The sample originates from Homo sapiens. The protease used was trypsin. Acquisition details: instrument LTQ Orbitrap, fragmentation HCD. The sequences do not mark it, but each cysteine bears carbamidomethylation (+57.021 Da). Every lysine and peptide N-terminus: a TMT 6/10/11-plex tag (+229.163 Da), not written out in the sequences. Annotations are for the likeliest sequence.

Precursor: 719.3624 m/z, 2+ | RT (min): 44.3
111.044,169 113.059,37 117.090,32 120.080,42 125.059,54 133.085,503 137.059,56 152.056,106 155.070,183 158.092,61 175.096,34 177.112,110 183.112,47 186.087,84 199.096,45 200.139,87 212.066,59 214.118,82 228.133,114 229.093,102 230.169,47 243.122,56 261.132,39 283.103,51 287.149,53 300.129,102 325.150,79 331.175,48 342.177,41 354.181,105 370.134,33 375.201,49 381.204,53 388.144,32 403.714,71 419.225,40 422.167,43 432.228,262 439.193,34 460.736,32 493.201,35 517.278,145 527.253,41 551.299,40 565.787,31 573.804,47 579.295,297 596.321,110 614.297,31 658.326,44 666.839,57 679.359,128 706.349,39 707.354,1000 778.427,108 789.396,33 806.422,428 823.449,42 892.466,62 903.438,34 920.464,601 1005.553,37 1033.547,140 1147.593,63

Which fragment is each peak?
[(432.228, "b2"), (579.295, "b3"), (707.354, "b4"), (806.422, "b5"), (920.464, "b6"), (1033.547, "b7"), (1147.593, "b8"), (388.144, "y4-NH3"), (789.396, "b5-NH3"), (903.438, "b6-NH3"), (551.299, "a3"), (679.359, "a4"), (778.427, "a5"), (892.466, "a6"), (1005.553, "a7"), (158.092, "internal-NA-CO"), (186.087, "internal-NA"), (200.139, "internal-QV-CO"), (214.118, "internal-VN"), (228.133, "internal-QV"), (229.093, "internal-NN"), (300.129, "internal-NNA"), (342.177, "internal-QVN"), (375.201, "internal-FQV"), (120.080, "immonium F"), (230.169, "cleaved tag")]

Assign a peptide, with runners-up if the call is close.
1. SDFQVNLNNAS, probability 99%

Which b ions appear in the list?
b2, b3, b4, b5, b6, b7 and b8.